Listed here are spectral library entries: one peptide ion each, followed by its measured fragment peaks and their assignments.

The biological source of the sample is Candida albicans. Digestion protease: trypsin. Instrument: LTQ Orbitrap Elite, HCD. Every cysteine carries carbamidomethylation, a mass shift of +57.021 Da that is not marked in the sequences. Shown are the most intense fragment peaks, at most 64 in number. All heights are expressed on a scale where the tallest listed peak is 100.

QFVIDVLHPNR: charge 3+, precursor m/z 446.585
101.07 8 a1
110.07 97 Imm-H
116.05 13
120.08 88 Imm-F
129.10 16
136.08 13
140.07 11
147.11 11
149.05 8
157.13 17
159.11 17
167.06 15
171.11 9
175.12 35 y1
185.09 7
185.13 13
185.17 25 internal VI-CO
186.09 8
187.11 15 internal DV-CO
199.18 9
213.09 7
213.16 7 internal VI
215.10 7 internal DV
219.15 27 internal FV-CO
229.12 10 internal ID
229.14 13
230.13 18
231.11 32
247.15 12 internal FV
248.14 12 a2
251.15 8 internal LH
258.12 17 b2-H2O
262.14 24 y4++
266.15 8
272.14 9 y2-NH3
289.16 10 y2
291.18 13
318.68 9 y5++
328.19 20 internal VID
345.23 8
355.21 14
357.19 11 b3-H2O
359.03 55
361.03 18
369.19 11 y3-NH3
386.22 100 y3
411.75 14
425.73 15 y7++
444.30 13
482.27 9 y8++
503.30 11
523.28 44 y4
581.36 10
585.31 29 b5-H2O
634.34 19
636.36 25 y5
650.39 12
684.37 11 b6-H2O
708.39 8
709.41 25
735.43 9 y6
797.46 8 b7-H2O
822.50 11
850.46 20 y7
P(correct): 99%

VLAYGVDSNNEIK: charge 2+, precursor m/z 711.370
101.07 7
102.06 6 Imm-E
110.07 9
120.08 8
129.07 12
129.10 23 y1-H2O
130.09 12 y1-NH3
136.08 86 Imm-Y
147.11 24 y1
155.08 7
171.11 8
173.13 100
175.12 13
185.17 85 a2
193.10 26
200.10 17
201.09 10
201.12 48
207.11 20
213.16 90 b2
215.14 11
221.09 26
233.17 7
235.11 8
240.14 15
242.15 8
258.11 7
258.15 66
275.17 8
284.20 31 b3
292.13 7 internal AYG
329.15 17
329.18 7
334.18 9
393.22 26
403.20 6
421.21 13
503.29 6 y4
518.26 14
560.20 7
589.30 20
590.32 11
630.32 6
691.38 17
704.36 14 y6
713.39 61
718.34 18
762.42 12
789.38 28
819.39 25 y7
849.45 35
890.43 56
918.45 9 y8
960.48 11
961.48 11
975.48 44 y9
977.50 27
996.45 10
1003.51 31
1090.59 10
1138.55 17 y10
1166.57 8
1209.58 24 y11
1223.59 16
P(correct): 99%